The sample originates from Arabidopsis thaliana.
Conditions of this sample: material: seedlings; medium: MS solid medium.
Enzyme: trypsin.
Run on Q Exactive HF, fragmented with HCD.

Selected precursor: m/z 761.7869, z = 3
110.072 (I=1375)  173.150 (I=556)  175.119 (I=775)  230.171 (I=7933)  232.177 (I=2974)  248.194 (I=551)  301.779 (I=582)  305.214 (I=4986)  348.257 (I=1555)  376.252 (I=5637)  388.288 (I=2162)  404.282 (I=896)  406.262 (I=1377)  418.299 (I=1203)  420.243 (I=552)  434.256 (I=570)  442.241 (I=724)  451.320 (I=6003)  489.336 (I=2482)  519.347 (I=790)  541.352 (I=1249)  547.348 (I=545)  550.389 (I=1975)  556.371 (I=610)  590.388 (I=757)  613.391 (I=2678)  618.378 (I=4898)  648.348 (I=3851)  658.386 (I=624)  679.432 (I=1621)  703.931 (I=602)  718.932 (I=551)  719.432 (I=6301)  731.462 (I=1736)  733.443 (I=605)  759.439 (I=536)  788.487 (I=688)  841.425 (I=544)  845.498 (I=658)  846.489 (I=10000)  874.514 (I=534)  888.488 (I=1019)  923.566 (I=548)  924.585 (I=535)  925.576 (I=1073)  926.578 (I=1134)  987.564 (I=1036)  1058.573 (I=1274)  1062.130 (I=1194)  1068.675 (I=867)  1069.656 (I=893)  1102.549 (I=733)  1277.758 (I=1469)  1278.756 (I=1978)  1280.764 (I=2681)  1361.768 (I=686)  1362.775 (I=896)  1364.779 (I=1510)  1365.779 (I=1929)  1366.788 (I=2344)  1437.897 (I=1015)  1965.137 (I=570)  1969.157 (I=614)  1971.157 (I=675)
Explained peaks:
- y1+, 451.320
- y2+, 550.389
- y3+, 679.432
- y4++, 556.371
- y5++, 613.391
- y7++, 719.432
- b1+, 376.252
- b2+, 489.336
- b3+, 618.378
- b4+, 731.462
- b5+, 846.489
- b7+, 1058.573
- a1+, 348.257
- a3+, 590.388
- whole tag, 305.214
Peptide: (tmtpro)-ALEIDPDNK(tmtpro)EVK(tmtpro) [99%]
Modifications: a TMTpro tag on the N-terminus, a TMTpro tag on K9 and a TMTpro tag on K12
Precursor mass error: +3.7 ppm
Intensity explained: 47%
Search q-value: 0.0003